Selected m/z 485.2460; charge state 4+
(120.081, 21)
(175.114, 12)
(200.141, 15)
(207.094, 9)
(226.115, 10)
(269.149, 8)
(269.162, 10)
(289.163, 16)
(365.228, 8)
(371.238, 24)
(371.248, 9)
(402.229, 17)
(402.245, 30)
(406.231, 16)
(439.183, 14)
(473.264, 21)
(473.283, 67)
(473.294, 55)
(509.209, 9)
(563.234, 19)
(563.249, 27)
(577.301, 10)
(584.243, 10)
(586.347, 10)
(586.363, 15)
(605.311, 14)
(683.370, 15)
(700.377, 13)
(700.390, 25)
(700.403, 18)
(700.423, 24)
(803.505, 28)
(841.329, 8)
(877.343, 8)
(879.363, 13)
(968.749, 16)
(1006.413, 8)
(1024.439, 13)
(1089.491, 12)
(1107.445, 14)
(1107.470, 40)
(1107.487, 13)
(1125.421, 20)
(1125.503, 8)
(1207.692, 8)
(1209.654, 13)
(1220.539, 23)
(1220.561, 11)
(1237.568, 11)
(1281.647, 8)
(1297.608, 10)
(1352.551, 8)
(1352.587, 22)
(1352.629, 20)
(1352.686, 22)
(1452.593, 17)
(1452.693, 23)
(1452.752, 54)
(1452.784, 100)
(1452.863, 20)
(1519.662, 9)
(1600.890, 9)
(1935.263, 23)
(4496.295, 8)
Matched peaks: 289.163 y2 +NR | 402.245 y3 +L | 473.283 y4 +A | 586.363 y5 +I | 700.403 y6 +N | 439.183 b8 2+ | 1024.439 b9 +F | 563.249 b10 2+ +T | 1352.587 b12 +IN | 683.370 y6-NH3 | 1006.413 b9-H2O | 1107.470 b10-H2O | 1220.561 b11-H2O | 120.081 Imm-F
Sequence: MPHHDASTFTINIALNR (confidence 99%)
Modifications: none; Chemical formula: C84H132N26O25S; Monoisotopic mass: 1936.9578 Da; Protein match: Procollagen-lysine,2-oxoglutarate 5-dioxygenase 1 (PLOD1, Q02809); Location: 654-670; Stretches of unproven order: M1-T8, N16-R17

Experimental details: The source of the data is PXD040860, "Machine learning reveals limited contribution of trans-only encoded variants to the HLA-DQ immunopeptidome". The sample is from Homo sapiens. HLA-DQ-bound peptides were purified with an HLA-DQ-specific antibody from 16 HLA-homozygous B lymphoblastoid cell lines covering 14 frequent HLA-DQ molecules. The data were used to train and evaluate a peptide presentation predictor and to test whether trans-only HLA-DQ alpha/beta variants contribute to the HLA-DQ immunopeptidome. Each cell line's eluate was fractionated by reversed-phase HPLC, and each fraction was run separately. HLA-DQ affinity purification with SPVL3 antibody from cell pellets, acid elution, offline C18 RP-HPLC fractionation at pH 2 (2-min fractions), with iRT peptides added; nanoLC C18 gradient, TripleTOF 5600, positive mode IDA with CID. Experimental condition: run type: fraction series; strain: IHW09052; material: HLA-homozygous B lymphoblastoid cells; medium: RPMI with 15% fetal bovine serum and sodium pyruvate; extract: HLA-DQ-bound peptides (SPVL3 antibody affinity eluate); fraction: RP-HPLC fraction 22. These peptides were analyzed without prior protease digestion. Tandem mass spectra were obtained on TripleTOF 5600.